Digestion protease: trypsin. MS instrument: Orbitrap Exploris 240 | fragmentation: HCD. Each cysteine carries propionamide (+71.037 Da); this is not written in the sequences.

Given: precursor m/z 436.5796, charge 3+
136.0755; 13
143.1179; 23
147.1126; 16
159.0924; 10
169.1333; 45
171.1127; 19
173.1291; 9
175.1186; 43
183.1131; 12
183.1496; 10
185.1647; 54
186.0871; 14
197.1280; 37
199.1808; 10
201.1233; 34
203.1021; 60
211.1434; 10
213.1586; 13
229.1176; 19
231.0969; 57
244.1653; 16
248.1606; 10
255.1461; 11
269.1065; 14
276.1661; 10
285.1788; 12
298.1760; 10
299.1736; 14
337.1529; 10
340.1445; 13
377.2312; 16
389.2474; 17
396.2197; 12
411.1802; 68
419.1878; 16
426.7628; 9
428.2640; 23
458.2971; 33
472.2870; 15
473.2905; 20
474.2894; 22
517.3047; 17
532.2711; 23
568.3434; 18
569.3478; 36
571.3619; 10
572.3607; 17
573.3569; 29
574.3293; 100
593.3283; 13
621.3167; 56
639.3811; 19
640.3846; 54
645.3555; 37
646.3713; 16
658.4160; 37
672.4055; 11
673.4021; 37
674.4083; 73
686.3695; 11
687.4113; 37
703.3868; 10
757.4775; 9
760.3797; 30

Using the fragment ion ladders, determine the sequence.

For precursor m/z 436.5796 and charge 3+: neutral mass 1306.717 Da.

y ions read from the C-terminal end; the starting point is water plus a proton (19.018):
y1 175.1186: +156.1008 = R
y2 276.1661: +101.0475 = T
y3 389.2474: +113.0813 = L/I
y4 517.3047: +128.0573 = Q
y5 574.3293: +57.0246 = G
y6 687.4113: +113.0820 = L/I
Last y -> MH+ (whole peptide): 620.31 = an open gap

With a proton (1.007) as the starting point, the b ladder from the N-terminus reads:
b2 269.1065: +268.0992 = a gap, perhaps H + M
b3 340.1445: +71.0380 = A
b4 411.1802: +71.0357 = A
b6 621.3167: +210.1365 = a gap, perhaps L/I + P

What the steps support is [268.0992 Da]AA[210.1365 Da]LGQLTR; they leave the rest open. Each L may be isoleucine.

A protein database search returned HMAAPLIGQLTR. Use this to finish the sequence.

268.0992: HM, 268.099 by calculation
210.1365: PL, 210.137 by calculation
Total: 1306.718 Da calculated, 1306.717 Da from the precursor.

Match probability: 0.99
Fragment matches:
175.1186	y1
269.1065	b2
276.1661	y2
299.1736	int(IGQ)
340.1445	b3
389.2474	y3
411.1802	b4
517.3047	y4
574.3293	y5
621.3167	b6
687.4113	y6